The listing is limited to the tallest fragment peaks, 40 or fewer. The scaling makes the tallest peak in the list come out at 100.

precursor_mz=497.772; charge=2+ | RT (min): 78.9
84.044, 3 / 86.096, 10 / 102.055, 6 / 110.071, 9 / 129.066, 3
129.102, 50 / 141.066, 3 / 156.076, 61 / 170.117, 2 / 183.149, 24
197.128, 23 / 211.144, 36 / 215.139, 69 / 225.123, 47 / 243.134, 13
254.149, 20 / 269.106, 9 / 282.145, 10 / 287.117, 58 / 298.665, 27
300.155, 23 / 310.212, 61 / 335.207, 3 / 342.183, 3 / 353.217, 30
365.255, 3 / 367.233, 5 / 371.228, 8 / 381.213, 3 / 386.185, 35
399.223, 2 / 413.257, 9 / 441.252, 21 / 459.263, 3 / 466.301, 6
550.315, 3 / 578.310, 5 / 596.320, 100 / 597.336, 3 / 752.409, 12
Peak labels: E-H2O immonium = 84.04 | L/I immonium = 86.10 | a1 = 102.06 | H immonium = 110.07 | y1 = 156.08 | PI-CO internal = 183.15 | VP internal = 197.13 | PI internal = 211.14 | a2 = 215.14 | b2-H2O = 225.12 | b2 = 243.13 | GVP internal = 254.15 | y2-H2O = 269.11 | b3-H2O = 282.15 | y2 = 287.12 | y5^2 = 298.67 | b3 = 300.16 | VPI internal = 310.21 | LGVP internal = 367.23 | a4 = 371.23 | b4-H2O = 381.21 | y3 = 386.19 | b4 = 399.22 | PIVM internal = 441.25 | y5 = 596.32 | y7 = 752.41
Candidate: ELGVPIVMH
How sure: 99%
Competing matches: nothing close
Molecular formula: C45H75N11O12S | Theoretical neutral mass: 993.5317 Da | Matched intensity: 85% | Backbone bonds with an ion: 6 of 8 | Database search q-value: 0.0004 | Measured neutral mass: 993.529 Da | Residues the ladder does not order: E1-L2, P5-I6

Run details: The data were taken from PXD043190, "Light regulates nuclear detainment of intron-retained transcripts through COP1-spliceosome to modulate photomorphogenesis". The sample analysed here came from Arabidopsis thaliana. Sample details: genotype: DCS2 overexpression (YFP tag); treatment: immunoprecipitation bait DCS2 (YFP tag). Peptides were generated by digestion with trypsin. Note that the data were acquired on Orbitrap Fusion with HCD fragmentation.